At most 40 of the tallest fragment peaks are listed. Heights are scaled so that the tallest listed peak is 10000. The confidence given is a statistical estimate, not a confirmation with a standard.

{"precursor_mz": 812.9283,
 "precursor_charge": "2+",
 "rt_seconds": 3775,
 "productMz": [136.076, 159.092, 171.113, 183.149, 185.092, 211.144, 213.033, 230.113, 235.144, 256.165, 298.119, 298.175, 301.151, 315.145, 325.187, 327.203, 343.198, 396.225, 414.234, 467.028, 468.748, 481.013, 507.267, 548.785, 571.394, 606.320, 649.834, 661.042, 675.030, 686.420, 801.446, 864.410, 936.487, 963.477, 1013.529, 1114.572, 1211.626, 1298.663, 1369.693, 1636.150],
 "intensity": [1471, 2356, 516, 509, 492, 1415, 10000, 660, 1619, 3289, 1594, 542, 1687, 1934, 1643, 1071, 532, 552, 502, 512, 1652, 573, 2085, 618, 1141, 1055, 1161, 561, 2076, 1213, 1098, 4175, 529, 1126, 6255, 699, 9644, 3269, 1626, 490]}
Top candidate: AALASPTPDDDLIVAR - 99%
Formula: C70H117N19O25
Calculated monoisotopic mass: 1623.8468 Da
Mass error: -2.9 ppm
Backbone bonds with an ion: 8 of 15
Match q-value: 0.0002
Protein match: Uncharacterized protein (THSYN_22180, A0A2K8UCR7)
Organism: Candidatus Thiodictyon
Precursor neutral mass: 1623.842 Da
Order taken from the database: A1-L3, P8-D9, L12-R16
Identified fragments:
- y5, 571.39
- y6, 686.42
- y7, 801.45
- y9, 1013.53
- y9++, 507.27
- y10, 1114.57
- y11, 1211.63
- y11++, 606.32
- y12, 1298.66
- y12++, 649.83
- y13, 1369.69
- b3, 256.17
- b4, 327.20
- b5, 414.23
- y10-H2O++, 548.79
- b5-H2O, 396.23
- int VA, 171.11
- int SP, 185.09
- int ALAS, 343.20

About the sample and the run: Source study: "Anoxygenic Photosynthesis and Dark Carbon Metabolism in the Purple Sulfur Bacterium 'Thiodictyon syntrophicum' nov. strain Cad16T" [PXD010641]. Organism: Candidatus Thiodictyon syntrophicum str. Cad16. Proteolytic enzyme: trypsin. Fragmentation: HCD; instrument: Q Exactive.